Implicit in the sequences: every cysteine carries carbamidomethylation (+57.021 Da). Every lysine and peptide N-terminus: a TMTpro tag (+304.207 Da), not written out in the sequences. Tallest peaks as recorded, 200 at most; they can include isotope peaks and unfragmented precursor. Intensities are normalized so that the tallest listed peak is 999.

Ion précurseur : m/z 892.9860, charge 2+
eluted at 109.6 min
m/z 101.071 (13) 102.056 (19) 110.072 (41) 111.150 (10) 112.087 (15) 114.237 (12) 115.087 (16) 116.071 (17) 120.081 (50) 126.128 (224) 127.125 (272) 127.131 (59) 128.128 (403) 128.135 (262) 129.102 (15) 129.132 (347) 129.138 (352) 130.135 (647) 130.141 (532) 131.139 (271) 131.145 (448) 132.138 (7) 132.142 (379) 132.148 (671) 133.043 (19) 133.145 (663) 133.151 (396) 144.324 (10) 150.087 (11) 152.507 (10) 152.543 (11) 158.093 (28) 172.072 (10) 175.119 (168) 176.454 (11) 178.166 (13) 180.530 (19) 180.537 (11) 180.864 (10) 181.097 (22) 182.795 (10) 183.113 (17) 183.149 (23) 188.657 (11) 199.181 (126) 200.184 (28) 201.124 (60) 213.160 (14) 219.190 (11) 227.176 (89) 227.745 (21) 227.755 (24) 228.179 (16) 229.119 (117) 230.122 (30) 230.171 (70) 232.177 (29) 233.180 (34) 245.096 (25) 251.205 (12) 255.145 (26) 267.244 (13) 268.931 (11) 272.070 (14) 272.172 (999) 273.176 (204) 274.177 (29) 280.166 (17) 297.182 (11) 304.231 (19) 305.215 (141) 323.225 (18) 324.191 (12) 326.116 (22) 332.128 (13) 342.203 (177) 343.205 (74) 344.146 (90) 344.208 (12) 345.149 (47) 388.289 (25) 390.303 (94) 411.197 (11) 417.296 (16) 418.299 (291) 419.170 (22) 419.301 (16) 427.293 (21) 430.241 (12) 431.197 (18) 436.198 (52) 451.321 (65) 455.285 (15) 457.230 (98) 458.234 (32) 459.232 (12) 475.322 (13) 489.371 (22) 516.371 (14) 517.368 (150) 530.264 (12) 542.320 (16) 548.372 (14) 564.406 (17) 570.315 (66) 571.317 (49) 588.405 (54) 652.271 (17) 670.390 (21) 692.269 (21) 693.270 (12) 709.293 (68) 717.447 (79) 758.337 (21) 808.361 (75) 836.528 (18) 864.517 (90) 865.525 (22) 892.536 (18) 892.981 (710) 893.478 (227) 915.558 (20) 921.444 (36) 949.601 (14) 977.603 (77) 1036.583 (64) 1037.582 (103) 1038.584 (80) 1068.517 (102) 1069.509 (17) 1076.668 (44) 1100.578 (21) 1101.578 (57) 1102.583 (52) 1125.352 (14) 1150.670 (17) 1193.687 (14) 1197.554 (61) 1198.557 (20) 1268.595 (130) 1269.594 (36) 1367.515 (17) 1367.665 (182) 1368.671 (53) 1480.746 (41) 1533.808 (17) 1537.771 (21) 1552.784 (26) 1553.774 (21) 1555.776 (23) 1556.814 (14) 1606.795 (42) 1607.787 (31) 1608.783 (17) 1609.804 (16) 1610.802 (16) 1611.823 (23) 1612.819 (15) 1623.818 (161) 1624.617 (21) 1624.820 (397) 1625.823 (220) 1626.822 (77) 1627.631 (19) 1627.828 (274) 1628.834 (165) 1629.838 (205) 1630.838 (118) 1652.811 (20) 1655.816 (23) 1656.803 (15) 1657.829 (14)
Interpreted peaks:
175.12 → y1 +R
436.20 → y3 +CT
652.27 → y5 +SE
709.29 → y6 +G
808.36 → y7 +V
921.44 → y8 +L
1068.52 → y9 +F
1197.55 → y10 +E
1268.60 → y11 +A
1367.67 → y12 +V
418.30 → b1 +L
517.37 → b2 +V
588.41 → b3 +A
717.45 → b4 +E
864.52 → b5 +F
977.60 → b6 +L
1076.67 → b7 +V
158.09 → y1-NH3
419.17 → y3-NH3
692.27 → y6-NH3
390.30 → a1
489.37 → a2
949.60 → a6
892.98 → p²⁺
102.06 → immonium E
112.09 → immonium R-NH3
120.08 → immonium F
133.04 → immonium C(cam)
305.22 → cleaved tag
126.13 → reporter ion
127.13 → reporter ion
127.13 → reporter ion
128.13 → reporter ion
128.14 → reporter ion
129.13 → reporter ion
129.14 → reporter ion
130.14 → reporter ion
130.14 → reporter ion
131.14 → reporter ion
131.15 → reporter ion
132.14 → reporter ion
132.14 → reporter ion
132.15 → reporter ion
133.15 → reporter ion
133.15 → reporter ion
419.30 → b1 M+1
693.27 → y6-NH3 M+1
865.53 → b5 M+1
893.48 → p²⁺ M+1
1198.56 → y10 M+1
1269.59 → y11 M+1
1368.67 → y12 M+1
Top candidate: LVAEFLVGSECTR (0.99)
Elemental formula: C72[13C]7H130N18[15N]2O24S; Monoisotopic mass: 1783.9463 Da; Precursor mass error: +6.2 ppm; Intensity explained: 60%; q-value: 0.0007; Protein match: 3'-5' exoribonuclease HELZ2 (HELZ2, Q9BYK8); Position in protein: 1782-1794; Taxon: Homo sapiens; Order taken from the database: S9-E10, C11-T12

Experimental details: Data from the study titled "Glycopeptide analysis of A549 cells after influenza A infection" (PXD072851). Host proteins cross-linked to influenza A haemagglutinin were knocked down by siRNA in A549 cells, and the effect on the host proteome and on haemagglutinin glycosylation after infection was measured. Full proteome and glycopeptide-enriched samples were TMT-labelled, pooled and pre-fractionated before LC-MS/MS; these runs are full-proteome fractions of one TMT set. The sample: organism: Homo sapiens; influenza A virus; strain: A549; material: cells; fraction: F14. The protease used was trypsin. Precursors were fragmented using HCD.